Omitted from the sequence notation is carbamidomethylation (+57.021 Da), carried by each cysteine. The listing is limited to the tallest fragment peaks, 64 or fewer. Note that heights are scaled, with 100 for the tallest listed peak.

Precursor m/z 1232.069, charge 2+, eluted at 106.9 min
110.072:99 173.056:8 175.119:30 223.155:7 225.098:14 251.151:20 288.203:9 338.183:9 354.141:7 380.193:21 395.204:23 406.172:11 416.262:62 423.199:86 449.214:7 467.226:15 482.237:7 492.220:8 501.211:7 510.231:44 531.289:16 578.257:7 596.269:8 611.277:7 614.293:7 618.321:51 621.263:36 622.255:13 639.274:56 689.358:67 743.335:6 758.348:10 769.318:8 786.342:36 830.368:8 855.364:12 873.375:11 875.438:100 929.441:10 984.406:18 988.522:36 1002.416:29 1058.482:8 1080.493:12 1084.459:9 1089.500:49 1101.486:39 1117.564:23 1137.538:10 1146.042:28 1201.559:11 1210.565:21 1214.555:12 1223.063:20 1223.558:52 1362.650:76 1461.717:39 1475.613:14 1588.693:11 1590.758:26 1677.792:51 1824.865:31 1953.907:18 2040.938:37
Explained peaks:
ion	m/z
y1 +R	175.12
y2 +I	288.20
y3 +Q	416.26
y4 +D	531.29
y5 +S	618.32
y6 +A	689.36
y7 +W	875.44
y8 +I	988.52
y9 +E	1117.56
y11 +MN	1362.65
y12 +V	1461.72
y13 +E	1590.76
y14 +S	1677.79
y15 +F	1824.87
y16 +E	1953.91
y17 +S	2040.94
y18++ +H	1089.50
y19++ +L	1146.04
b1 +(carb)-E	173.06
b3 +LH	423.20
b4 +S	510.23
b5 +E	639.27
b6 +F	786.34
b7 +S	873.38
b8 +E	1002.42
b9 +V	1101.49
b12 +MNE	1475.61
b13 +I	1588.69
y18-H2O++	1080.49
y19-NH3++	1137.54
b4-H2O	492.22
b5-H2O	621.26
b7-H2O	855.36
b8-H2O	984.41
a3	395.20
a4	482.24
a5	611.28
a6	758.35
parent-H2O++	1223.06
parent-NH3++	1223.56
internal-LH-CO	223.16
internal-HS	225.10
internal-LH	251.15
internal-LHS	338.18
internal-HSE	354.14
internal-LHSE	467.23
internal-HSEF	501.21
H immonium	110.07
Rank 1: (carb)-ELHSEFSEVMNEIWASDQIR
Assignment confidence: confident
PTMs: carbamylation on the N-terminus | Molecular formula: C106H159N29O37S | Calculated mass: 2462.1172 Da | Intensity explained: 90% | Protein match: Trifunctional enzyme subunit alpha, mitochondrial (HADHA, P40939) | Position in protein: 67-86 | Organism: Homo sapiens | Order not fixed by the main ion series: M10-N11

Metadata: Origin (species): Homo sapiens. Sample conditions: material: bladder tissue; method: LC-MS/MS, Q Exactive HF. Protein digestion was performed with trypsin. MS/MS fragmentation: HCD.